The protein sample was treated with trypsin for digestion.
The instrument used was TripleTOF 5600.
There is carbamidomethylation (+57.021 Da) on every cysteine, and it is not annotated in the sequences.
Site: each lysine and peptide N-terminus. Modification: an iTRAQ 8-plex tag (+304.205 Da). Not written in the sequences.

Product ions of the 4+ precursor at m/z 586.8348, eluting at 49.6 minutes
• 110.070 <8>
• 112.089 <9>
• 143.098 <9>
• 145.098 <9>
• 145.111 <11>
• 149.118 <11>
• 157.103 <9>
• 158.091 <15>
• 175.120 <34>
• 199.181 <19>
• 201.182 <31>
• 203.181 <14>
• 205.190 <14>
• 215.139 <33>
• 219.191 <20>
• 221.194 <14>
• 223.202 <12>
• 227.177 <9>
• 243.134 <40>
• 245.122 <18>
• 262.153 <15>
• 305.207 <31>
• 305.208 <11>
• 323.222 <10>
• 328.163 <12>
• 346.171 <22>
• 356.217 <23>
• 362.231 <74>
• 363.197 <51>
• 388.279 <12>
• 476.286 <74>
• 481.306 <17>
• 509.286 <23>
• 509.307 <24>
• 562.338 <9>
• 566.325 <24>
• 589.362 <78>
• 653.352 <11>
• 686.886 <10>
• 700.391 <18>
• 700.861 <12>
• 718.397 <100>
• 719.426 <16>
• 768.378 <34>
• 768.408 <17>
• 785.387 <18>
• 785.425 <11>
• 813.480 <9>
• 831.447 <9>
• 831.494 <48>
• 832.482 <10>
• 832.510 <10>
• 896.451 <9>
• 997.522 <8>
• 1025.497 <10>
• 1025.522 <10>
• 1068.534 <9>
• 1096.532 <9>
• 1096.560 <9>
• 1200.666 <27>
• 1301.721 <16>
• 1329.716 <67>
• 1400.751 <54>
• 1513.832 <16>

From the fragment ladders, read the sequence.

A precursor at m/z 586.8348 with charge 4+ means a neutral mass of 2343.310 Da.

We read the y series from the C-terminus, starting from water plus a proton (19.018):
y1 175.120: +156.102 = R
y2 262.153: +87.033 = S
y3 363.197: +101.044 = T
y4 476.286: +113.089 = L/I
y5 589.362: +113.076 = L/I
y6 718.397: +129.035 = E
y7 831.494: +113.097 = L/I
The gap from the last y ion to the whole peptide (MH+) is 1512.82, which corresponds to residues not identified by this step

Take a proton (1.007) as the start and read the b series from the N-terminus:
b1 362.231: +361.224 = G with the terminal +304.21
b2 509.307: +147.076 = F
b3 566.325: +57.018 = G
b4 653.352: +87.027 = S
b5 768.378: +115.026 = D
b6 1200.666: +432.288 = K(+304.21)
b7 1329.716: +129.050 = E
b8 1400.751: +71.035 = A
b9 1513.832: +113.081 = L/I

Matched peptide: GFGSDKEAILELITSR. Calculated mass: 2343.326 Da. The steps do not tell L from I, so the letters chosen there are not shown by the ladders.

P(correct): 0.99
Matched peaks: [(158.091, "y1-NH3"), (175.120, "y1"), (215.139, "int. IT"), (243.134, "int. LE"), (245.122, "y2-NH3"), (262.153, "y2"), (305.208, "intact tag"), (346.171, "y3-NH3"), (356.217, "int. ILE"), (362.231, "b1"), (363.197, "y3"), (476.286, "y4"), (481.306, "a2"), (509.307, "b2"), (566.325, "b3"), (589.362, "y5"), (653.352, "b4"), (700.391, "y6-H2O"), (718.397, "y6"), (768.378, "b5"), (813.480, "y7-H2O"), (831.494, "y7"), (1200.666, "b6"), (1301.721, "a7"), (1329.716, "b7"), (1400.751, "b8"), (1513.832, "b9")]